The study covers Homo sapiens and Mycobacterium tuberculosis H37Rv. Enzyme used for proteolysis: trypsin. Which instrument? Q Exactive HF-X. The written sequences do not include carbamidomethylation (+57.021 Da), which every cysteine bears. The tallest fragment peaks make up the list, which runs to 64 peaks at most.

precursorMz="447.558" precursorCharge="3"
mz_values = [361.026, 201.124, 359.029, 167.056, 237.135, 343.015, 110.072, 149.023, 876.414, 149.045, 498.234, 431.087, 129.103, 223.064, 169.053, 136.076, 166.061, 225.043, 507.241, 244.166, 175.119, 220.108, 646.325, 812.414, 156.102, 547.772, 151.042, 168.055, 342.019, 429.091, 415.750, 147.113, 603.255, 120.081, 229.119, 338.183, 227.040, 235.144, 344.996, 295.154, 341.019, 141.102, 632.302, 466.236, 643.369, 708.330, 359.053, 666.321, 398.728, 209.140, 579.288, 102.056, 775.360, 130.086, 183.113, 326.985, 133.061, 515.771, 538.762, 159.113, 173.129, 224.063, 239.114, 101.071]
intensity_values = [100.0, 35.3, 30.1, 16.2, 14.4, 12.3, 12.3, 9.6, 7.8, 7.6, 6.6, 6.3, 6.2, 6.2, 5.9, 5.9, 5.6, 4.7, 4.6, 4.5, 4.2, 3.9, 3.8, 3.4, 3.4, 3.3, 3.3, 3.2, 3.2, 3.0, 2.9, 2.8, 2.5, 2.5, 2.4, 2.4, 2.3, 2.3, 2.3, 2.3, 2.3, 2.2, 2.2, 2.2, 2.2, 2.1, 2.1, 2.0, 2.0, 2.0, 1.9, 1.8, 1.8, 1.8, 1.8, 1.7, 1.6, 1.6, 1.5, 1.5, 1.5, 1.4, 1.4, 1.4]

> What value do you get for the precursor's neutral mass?
Mass (neutral) 1339.652 Da, computed as (m/z − 1.00728) × 3.

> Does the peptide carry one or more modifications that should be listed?
Affirmative: oxidation on M9.

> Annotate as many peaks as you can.
147.113 → y1 +K
244.166 → y2 +P
295.154 → y5²⁺ +PM[+15.9949]T
646.325 → y6 +G
775.360 → y7 +E
876.414 → y8 +T
507.241 → y9²⁺ +H
229.119 → b2 +DI
129.103 → y1-H2O
130.086 → y1-NH3
812.414 → y8-CH4SO
498.234 → y9-H2O²⁺
547.772 → y10-H2O²⁺
201.124 → a2
338.183 → int. VHT
102.056 → imm E
110.072 → imm H

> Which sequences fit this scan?
1. DIVHTEGPM[+15.9949]TPK: 99%

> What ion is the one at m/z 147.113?
m/z 147.113 is identified as y1, representing the last residue (K), charge 1+.

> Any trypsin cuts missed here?
No site was missed.

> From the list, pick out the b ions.
b2.